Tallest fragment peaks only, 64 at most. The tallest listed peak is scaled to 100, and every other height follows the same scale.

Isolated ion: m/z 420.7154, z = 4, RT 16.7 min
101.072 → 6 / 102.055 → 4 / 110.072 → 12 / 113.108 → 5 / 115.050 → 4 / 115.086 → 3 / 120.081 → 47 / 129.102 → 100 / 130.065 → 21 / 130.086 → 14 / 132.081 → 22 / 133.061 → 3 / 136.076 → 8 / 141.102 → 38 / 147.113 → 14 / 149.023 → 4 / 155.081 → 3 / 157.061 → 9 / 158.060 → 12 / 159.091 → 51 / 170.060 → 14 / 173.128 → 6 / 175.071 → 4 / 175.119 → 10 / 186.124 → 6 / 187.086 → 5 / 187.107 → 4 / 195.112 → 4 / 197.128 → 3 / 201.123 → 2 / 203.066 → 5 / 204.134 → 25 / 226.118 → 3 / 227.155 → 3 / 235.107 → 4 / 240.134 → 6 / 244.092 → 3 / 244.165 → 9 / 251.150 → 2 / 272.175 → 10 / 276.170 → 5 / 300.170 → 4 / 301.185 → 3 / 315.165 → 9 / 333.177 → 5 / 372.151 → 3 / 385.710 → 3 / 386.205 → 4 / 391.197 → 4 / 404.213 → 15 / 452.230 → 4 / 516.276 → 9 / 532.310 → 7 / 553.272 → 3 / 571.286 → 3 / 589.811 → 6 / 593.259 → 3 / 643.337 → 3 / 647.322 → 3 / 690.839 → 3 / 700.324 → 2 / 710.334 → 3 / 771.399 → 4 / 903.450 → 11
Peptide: LWSDFKDQQKAEGK
Reliability: 99%
Modifications: none | Intensity explained: 63% | Organism: Homo sapiens | Order not fixed by the main ion series: L1-W2, D7-Q9
Matched peaks: imm. Q at 101.072 | imm. E at 102.055 | imm. F at 120.081 | y1-H2O at 129.102 | y1-NH3 at 130.086 | y1 at 147.113 | imm. W at 159.091 | internal SD-CO at 175.071 | y2-H2O at 186.124 | y2-NH3 at 187.107 | internal SD at 203.066 | y2 at 204.134 | internal DQ at 244.092 | a2 at 272.175 | internal FK at 276.170 | b2 at 300.170 | y3-H2O at 315.165 | y3 at 333.177 | internal DQQ at 372.151 | y7-H2O 2+ at 385.710 | y4-H2O at 386.205 | internal DFK at 391.197 | y4 at 404.213 | y8 2+ at 452.230 | y9 2+ at 516.276 | y5 at 532.310 | y10 2+ at 589.811 | y6-NH3 at 643.337 | y11 2+ at 647.322 | y12 2+ at 690.839 | y7-NH3 at 771.399 | y8 at 903.450

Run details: The biological material was derived from Homo sapiens. Cells stimulated with IL-1beta, fractionated into secreted, cytoplasmic and nuclear fractions; tryptic digests analysed by data-dependent bottom-up LC-MS/MS on a Q Exactive Orbitrap, label-free quantification with MaxQuant. Experimental condition: strain: HUVEC (primary human umbilical vein endothelial cells); material: endothelial cells; treatment: interleukin 1-beta; extract: nuclear protein fraction; method: label-free DDA, Q Exactive. The digest was prepared with trypsin. The fragmentation method was HCD.